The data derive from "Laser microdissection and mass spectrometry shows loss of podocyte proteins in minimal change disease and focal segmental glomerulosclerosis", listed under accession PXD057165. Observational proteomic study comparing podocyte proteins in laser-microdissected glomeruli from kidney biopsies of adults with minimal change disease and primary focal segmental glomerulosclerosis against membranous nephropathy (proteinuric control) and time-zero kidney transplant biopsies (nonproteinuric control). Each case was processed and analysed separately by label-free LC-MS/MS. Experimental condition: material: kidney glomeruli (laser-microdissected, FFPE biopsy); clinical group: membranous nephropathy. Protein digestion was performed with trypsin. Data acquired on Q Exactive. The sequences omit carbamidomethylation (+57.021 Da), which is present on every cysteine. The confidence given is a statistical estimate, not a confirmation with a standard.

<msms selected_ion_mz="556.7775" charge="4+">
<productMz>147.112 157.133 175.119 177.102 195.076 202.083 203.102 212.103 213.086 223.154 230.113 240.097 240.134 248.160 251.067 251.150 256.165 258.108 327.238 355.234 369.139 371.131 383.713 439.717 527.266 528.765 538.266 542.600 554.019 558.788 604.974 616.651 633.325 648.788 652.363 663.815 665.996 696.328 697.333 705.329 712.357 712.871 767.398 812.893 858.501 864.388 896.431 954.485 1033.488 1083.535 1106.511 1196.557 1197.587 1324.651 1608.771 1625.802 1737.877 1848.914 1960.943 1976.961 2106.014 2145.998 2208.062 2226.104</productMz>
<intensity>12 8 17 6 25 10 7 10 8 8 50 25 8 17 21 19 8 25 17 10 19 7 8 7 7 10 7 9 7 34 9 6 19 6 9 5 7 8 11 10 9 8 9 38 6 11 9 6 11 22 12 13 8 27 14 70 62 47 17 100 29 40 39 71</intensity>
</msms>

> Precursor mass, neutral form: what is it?
Evaluating 4 × (m/z − 1.00728) gives 2223.081 Da.

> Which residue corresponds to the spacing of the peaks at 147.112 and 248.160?
Observed difference: 101.048. Matching residue: threonine (T). Residue mass: 101.048.

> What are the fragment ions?
1976.961 [b(16)], 1737.877 [y(14)], 230.113 [b(2)], 1848.914 [y(15)-17], 812.893 [y(13)^2], 2106.014 [y(17)-17], 1324.651 [y(10)], 248.160 [y(2)], 1196.557 [y(9)], 147.112 [y(1)], 1033.488 [y(8)], 212.103 [b(2)-18], 712.357 [y(11)^2], 767.398 [y(6)], 652.363 [y(5)], 896.431 [y(7)], 213.086 [b(2)-17], 439.717 [y(7)-18^2]

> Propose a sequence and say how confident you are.
TQEQISNVKYHEDFEKTK, secure

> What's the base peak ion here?
m/z 1976.961 = b(16); the first 16 residues (TQEQISNVKYHEDFEK), charge 1+.

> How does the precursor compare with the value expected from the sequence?
The m/z calculates to 556.7775, so the error is +0.1 ppm.

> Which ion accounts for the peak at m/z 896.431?
m/z 896.431 is identified as y(7), representing the last 7 residues (EDFEKTK), charge 1+.

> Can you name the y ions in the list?
y1, y2, y5, y6, y7, y8, y9, y10, y11, y13 and y14.